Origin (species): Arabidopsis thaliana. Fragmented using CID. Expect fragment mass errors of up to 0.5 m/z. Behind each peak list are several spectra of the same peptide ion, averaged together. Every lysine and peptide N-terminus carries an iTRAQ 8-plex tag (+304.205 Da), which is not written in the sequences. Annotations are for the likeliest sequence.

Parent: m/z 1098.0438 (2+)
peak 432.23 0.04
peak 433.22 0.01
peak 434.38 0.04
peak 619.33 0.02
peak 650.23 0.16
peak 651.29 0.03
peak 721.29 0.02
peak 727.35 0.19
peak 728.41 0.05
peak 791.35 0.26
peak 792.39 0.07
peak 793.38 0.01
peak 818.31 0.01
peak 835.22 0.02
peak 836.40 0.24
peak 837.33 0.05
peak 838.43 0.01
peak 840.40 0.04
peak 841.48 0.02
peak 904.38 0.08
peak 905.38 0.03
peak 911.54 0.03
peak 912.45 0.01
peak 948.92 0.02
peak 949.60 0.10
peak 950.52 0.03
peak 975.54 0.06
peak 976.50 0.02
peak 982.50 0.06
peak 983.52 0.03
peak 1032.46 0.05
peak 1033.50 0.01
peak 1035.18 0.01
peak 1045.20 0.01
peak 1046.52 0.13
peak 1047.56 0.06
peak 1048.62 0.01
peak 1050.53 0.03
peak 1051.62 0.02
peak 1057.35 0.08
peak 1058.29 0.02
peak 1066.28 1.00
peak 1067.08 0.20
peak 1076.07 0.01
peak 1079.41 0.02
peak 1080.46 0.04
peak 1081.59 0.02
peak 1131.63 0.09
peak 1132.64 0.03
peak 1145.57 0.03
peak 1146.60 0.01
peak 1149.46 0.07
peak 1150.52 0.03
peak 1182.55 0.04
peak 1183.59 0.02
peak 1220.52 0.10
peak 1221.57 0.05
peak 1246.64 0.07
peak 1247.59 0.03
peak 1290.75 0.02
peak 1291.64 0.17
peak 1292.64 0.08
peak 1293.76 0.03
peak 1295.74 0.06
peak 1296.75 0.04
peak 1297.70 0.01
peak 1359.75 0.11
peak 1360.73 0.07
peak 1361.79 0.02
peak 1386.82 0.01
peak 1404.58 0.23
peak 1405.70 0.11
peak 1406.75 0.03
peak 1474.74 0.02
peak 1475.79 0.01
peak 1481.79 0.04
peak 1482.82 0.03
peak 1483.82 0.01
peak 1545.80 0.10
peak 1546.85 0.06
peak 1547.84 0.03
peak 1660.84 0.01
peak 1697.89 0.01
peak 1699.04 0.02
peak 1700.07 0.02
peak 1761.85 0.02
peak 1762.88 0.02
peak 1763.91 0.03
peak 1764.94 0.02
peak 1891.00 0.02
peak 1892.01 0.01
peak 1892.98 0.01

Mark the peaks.
ion	m/z
y(3)	432.23
y(6)	791.35
y(7)	904.38
y(8)	975.54
y(9)	1046.52
y(10)	1145.57
y(11)	1246.64
y(12)	1359.75
y(14)	1545.80
y(16)	1761.85
b(1)	434.38
b(3)	650.23
b(4)	721.29
b(5)	836.40
b(6)	949.60
b(7)	1050.53
b(8)	1149.46
b(9)	1220.52
b(10)	1291.64
b(11)	1404.58
b(14)	1763.91
b(7)-H2O	1032.46
b(8)-H2O	1131.63
y(3) M+1	433.22
b(3) M+1	651.29
y(6) M+1	792.39
b(5) M+1	837.33
y(7) M+1	905.38
b(6) M+1	950.52
y(8) M+1	976.50
b(7)-H2O M+1	1033.50
y(9) M+1	1047.56
b(7) M+1	1051.62
b(8)-H2O M+1	1132.64
y(10) M+1	1146.60
b(8) M+1	1150.52
b(9) M+1	1221.57
y(11) M+1	1247.59
b(10) M+1	1292.64
y(12) M+1	1360.73
b(11) M+1	1405.70
y(14) M+1	1546.85
y(16) M+1	1762.88
b(14) M+1	1764.94

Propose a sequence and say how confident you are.
* ETDADITVAALPM[Oxidation]DEQR (prob. 99%)

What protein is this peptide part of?
Glucose-1-phosphate adenylyltransferase small subunit, chloroplastic (APS1, P55228), residues 230 to 246.

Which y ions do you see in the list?
y3, y6, y7, y8, y9, y10, y11, y12, y14 and y16.